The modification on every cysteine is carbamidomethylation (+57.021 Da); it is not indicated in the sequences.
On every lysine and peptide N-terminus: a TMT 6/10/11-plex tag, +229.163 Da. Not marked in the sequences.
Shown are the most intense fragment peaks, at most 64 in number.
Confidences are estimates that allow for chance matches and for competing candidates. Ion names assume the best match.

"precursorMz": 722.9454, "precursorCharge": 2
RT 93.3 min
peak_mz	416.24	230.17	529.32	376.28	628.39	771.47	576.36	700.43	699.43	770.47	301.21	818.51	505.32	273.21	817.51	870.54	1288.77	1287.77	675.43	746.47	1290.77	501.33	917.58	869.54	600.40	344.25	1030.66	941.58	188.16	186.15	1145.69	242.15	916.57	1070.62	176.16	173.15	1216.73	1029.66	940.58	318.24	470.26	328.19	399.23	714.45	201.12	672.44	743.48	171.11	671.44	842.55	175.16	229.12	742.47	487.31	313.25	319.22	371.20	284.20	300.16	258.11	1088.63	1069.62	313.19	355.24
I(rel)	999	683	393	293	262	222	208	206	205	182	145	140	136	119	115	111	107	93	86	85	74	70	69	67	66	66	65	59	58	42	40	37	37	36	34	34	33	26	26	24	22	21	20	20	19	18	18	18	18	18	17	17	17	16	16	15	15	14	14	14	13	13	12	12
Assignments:
| m/z | ion |
|---|---|
| 376.28 | y1 |
| 505.32 | y2 |
| 576.36 | y3 |
| 675.43 | y4 |
| 746.47 | y5 |
| 817.51 | y6 |
| 916.57 | y7 |
| 1029.66 | y8 |
| 301.21 | b1 |
| 416.24 | b2 |
| 529.32 | b3 |
| 628.39 | b4 |
| 699.43 | b5 |
| 770.47 | b6 |
| 869.54 | b7 |
| 940.58 | b8 |
| 1069.62 | b9 |
| 487.31 | y2-H2O |
| 273.21 | a1 |
| 501.33 | a3 |
| 600.40 | a4 |
| 671.44 | a5 |
| 742.47 | a6 |
| 171.11 | int. VA |
| 201.12 | int. DL-CO |
| 229.12 | int. DL |
| 242.15 | int. VAA |
| 284.20 | int. LVA |
| 300.16 | int. VAE |
| 313.19 | int. AAVA |
| 328.19 | int. DLV |
| 355.24 | int. LVAA |
| 371.20 | int. AVAE |
| 399.23 | int. DLVA |
| 230.17 | tag ion |
Likeliest peptide: ADLVAAVAEK 99%
Precursor error: +4.1 ppm
Explained intensity: 73%
Bond coverage: 9 of 9
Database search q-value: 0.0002
From protein: Histone family protein DNA-binding protein (Dhaf_0135, B8FZC1)
Residues whose order the peaks leave open: none

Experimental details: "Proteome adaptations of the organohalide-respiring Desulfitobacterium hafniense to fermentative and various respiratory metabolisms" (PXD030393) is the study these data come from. Species: Desulfitobacterium hafniense DCB-2. The sample: strain: DCB-2; material: cells; extract: OFF-Gel peptide fraction; fraction: 02. Protein cleavage by trypsin. Instrument and fragmentation method: Orbitrap Fusion Lumos, HCD.